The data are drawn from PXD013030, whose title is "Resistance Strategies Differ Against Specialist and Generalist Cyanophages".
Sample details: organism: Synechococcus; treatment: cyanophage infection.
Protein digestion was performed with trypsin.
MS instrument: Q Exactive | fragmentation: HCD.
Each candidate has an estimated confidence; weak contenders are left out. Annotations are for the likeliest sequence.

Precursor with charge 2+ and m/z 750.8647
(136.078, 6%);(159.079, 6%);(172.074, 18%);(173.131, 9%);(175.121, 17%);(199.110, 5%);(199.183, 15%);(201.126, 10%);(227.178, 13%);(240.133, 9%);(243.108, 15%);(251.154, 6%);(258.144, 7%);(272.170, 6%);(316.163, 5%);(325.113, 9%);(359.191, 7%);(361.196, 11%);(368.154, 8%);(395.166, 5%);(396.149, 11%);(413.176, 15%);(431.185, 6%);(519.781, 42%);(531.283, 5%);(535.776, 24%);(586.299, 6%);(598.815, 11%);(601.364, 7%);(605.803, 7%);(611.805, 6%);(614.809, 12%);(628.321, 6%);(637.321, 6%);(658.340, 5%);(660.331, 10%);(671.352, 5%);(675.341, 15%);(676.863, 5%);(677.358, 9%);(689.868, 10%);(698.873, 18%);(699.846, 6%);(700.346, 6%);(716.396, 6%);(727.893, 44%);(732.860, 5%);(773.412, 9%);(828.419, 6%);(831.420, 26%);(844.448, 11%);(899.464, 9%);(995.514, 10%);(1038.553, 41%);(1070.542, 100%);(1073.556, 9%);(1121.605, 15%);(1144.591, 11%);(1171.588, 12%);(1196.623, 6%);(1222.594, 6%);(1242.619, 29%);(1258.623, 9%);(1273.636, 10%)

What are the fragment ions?
b3 243.108; b5-H2O 413.176; b5 431.185; y4 531.283; y9^2 535.776; y10^2 586.299; y5 660.331; y6 773.412; y7 844.448; y9 1070.542; y10 1171.588; y11 1258.623

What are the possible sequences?
#1 GNASTPEALEEQVR [0.99]

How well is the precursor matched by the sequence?
Calculated m/z 750.8681 implies an error of -4.5 ppm.

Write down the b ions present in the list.
b3 and b5.

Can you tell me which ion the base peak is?
The ion observed at m/z 1070.542 is y9. It represents the last 9 residues (PEALEEQVR), charge 1+.